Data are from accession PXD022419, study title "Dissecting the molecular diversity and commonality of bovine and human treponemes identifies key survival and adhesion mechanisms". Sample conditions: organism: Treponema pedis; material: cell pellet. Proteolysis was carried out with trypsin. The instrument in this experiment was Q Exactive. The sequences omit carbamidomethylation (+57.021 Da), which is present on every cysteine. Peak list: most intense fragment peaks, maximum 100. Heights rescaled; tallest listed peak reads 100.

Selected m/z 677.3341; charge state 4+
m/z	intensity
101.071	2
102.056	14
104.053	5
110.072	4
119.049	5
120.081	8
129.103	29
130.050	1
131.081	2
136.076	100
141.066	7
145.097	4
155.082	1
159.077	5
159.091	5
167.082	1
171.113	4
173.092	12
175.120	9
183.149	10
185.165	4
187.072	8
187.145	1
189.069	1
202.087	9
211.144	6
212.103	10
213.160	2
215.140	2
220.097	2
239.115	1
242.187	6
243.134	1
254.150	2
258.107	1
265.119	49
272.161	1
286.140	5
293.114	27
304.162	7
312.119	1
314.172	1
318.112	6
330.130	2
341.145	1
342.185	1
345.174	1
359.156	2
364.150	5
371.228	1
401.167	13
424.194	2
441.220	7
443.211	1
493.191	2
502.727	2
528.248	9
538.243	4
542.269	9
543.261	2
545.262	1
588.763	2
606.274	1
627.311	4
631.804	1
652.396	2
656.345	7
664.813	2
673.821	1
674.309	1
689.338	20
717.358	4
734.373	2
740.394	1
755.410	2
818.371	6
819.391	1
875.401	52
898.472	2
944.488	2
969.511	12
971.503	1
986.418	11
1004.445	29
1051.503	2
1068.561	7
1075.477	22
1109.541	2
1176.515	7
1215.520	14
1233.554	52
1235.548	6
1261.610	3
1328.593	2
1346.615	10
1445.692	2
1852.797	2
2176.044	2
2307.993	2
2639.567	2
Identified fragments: 175.120 -> y1, 304.162 -> y2, 441.220 -> y3, 542.269 -> y4, 689.338 -> y5, 345.174 -> y5++, 818.371 -> y6, 875.401 -> y7, 1004.445 -> y8, 502.727 -> y8++, 1075.477 -> y9, 538.243 -> y9++, 1176.515 -> y10, 588.763 -> y10++, 1233.554 -> y11, 1346.615 -> y12, 673.821 -> y12++, 1445.692 -> y13, 293.114 -> b2, 364.150 -> b3, 493.191 -> b4, 606.274 -> b5, 734.373 -> b6, 1261.610 -> b11, 424.194 -> y3-NH3, 986.418 -> y8-H2O, 1215.520 -> y11-H2O, 664.813 -> y12-H2O++, 265.119 -> a2, 131.081 -> int. GT-CO, 141.066 -> int. GT-H2O, 145.097 -> int. TA-CO, 155.082 -> int. TA-H2O, 159.077 -> int. GT, 171.113 -> int. IG, 173.092 -> int. TA, 183.149 -> int. PI-CO, 185.165 -> int. VI-CO, 187.072 -> int. GE, 189.069 -> int. MG, 211.144 -> int. PI, 213.160 -> int. VI, 215.140 -> int. EL-CO, 239.115 -> int. TH, 242.187 -> int. LK, 243.134 -> int. EL, 254.150 -> int. IGT-H2O, 258.107 -> int. AEG, 272.161 -> int. IGT, 286.140 -> int. GEV, 312.119 -> int. EAE-H2O, 314.172 -> int. AEL, 318.112 -> int. MGE, 330.130 -> int. EAE, 342.185 -> int. PIM, 359.156 -> int. GTAE, 371.228 -> int. ELK, 443.211 -> int. EAEL, 528.248 -> int. PIMGE, 102.056 -> imm(E), 104.053 -> imm(M), 110.072 -> imm(H), 120.081 -> imm(F), 136.076 -> imm(Y)
Possible identities:
1. YEAELKPIMGEVIGTAEGEFTHER, 99%
PTMs: none
Calculated mass: 2705.3007 Da
Explained intensity: 80%
Backbone bonds with an ion: 18 of 23
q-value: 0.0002
Source protein: 5'-nucleotidase (TPE_0395, S6A2R0)
Measured neutral mass: 2705.307 Da
Stretches of unproven order: Y1-E2, P7-E11